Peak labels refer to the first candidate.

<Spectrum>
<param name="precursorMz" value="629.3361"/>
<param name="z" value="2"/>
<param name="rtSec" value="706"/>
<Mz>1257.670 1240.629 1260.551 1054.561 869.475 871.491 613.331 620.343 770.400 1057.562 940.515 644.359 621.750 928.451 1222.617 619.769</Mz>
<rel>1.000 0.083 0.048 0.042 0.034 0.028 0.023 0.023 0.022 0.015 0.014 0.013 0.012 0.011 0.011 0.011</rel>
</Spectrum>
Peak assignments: {"770.400": "b6+", "869.475": "b7+ +V", "940.515": "b8+ +A", "1054.561": "b9+ +N", "620.343": "precursor-H2O++"}
Match: LREEIEVANGK
P(correct): 90%
Mods: none
Formula: C53H92N16O19
Precursor error: -11.8 ppm
Matched intensity: 10%
Protein's organism: Periconia digitata
Measured neutral mass: 1256.658 Da
Residues the ladder does not order: L1-E6, G10-K11

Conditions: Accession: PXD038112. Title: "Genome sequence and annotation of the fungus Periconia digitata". Material from Periconia digitata was analysed. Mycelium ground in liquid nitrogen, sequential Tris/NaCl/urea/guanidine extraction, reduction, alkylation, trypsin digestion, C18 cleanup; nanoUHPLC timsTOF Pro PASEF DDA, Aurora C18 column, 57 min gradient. Sample details: strain: Y3 (CNCM I-4278); material: mycelium. Digestion enzyme: trypsin. Instrument: timsTOF Pro.